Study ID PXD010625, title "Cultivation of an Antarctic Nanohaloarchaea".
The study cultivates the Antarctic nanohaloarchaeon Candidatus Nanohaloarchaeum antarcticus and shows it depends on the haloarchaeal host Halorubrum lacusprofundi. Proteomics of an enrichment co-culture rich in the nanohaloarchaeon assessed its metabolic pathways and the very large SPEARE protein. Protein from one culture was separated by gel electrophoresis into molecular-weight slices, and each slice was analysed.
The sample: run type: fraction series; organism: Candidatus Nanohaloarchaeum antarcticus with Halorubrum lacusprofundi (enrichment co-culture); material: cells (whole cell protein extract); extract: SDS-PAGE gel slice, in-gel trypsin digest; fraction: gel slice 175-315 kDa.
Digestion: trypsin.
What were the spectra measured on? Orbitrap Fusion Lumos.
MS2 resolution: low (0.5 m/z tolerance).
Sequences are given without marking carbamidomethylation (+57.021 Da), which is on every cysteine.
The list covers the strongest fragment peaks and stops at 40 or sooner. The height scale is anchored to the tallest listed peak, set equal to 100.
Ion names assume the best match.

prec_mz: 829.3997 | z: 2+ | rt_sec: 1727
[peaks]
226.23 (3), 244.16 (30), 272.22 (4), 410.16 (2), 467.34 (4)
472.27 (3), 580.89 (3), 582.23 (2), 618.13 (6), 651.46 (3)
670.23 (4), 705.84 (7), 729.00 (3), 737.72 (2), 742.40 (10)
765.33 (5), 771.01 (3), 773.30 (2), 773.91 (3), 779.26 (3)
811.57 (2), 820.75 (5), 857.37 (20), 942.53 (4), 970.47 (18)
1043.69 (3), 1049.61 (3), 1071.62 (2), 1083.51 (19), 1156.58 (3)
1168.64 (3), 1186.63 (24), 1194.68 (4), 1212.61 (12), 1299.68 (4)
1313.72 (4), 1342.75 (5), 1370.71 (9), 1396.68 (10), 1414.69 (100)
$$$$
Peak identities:
- y2 +PK, 244.16
- y4 +ID, 472.27
- b8, 942.53
- b9 +E, 1071.62
- b10 +D, 1186.63
- b11 +I, 1299.68
- b12 +D, 1414.69
- y2-H2O, 226.23
- y9-NH3, 1083.51
- y10-NH3, 1212.61
- b10-H2O, 1168.64
- b12-H2O, 1396.68
Sequence: EELGERVEEDIDPK [0.90]
Mods: none; Error: +0.4 ppm; Bond coverage: 5 of 13